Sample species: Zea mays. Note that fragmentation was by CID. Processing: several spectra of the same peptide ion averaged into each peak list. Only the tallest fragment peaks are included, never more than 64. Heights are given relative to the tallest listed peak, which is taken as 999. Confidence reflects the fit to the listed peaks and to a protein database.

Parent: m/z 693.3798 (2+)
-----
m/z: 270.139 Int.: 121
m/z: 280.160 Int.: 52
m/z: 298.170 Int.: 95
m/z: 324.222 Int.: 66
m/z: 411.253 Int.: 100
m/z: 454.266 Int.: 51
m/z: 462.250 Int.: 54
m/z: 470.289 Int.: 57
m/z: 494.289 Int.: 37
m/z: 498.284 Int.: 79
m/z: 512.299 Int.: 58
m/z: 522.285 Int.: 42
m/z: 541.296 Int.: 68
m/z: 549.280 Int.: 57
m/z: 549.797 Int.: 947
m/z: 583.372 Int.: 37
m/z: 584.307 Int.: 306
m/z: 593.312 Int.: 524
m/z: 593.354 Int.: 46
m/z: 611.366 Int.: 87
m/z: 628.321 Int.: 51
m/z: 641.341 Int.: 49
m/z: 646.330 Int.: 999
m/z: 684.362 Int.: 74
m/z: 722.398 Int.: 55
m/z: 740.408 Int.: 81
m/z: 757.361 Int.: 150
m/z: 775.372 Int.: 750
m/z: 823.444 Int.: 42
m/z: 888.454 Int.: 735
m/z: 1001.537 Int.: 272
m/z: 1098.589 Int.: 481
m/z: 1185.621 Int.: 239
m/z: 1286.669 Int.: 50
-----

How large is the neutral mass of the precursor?
1384.745 Da; that is (m/z − 1.00728) times 2.

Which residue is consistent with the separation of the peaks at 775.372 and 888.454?
That is a gap of 113.082, so it matches leucine or isoleucine (L/I) (residue mass 113.084).

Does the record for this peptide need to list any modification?
No, none.

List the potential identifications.
VTSPLLEPSSVEK (very high)

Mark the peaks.
270.139 (b_3-18) | 280.160 (int SPL-18) | 298.170 (int SPL) | 324.222 (int PLL) | 411.253 (int SPLL) | 462.250 (y_4) | 470.289 (a_5) | 498.284 (b_5) | 549.280 (y_5) | 549.797 (y_10^2) | 583.372 (a_6) | 584.307 (y_11-18^2) | 593.312 (y_11^2) | 593.354 (b_6-18) | 611.366 (b_6) | 628.321 (y_6-18) | 646.330 (y_6) | 684.362 (prec-18^2) | 722.398 (b_7-18) | 740.408 (b_7) | 757.361 (y_7-18) | 775.372 (y_7) | 888.454 (y_8) | 1001.537 (y_9) | 1098.589 (y_10) | 1185.621 (y_11) | 1286.669 (y_12)

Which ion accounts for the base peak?
The signal at m/z 646.330 is annotated y_6: the last 6 residues (PSSVEK), charge 1+.

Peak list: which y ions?
y4, y5, y6, y7, y8, y9, y10, y11 and y12.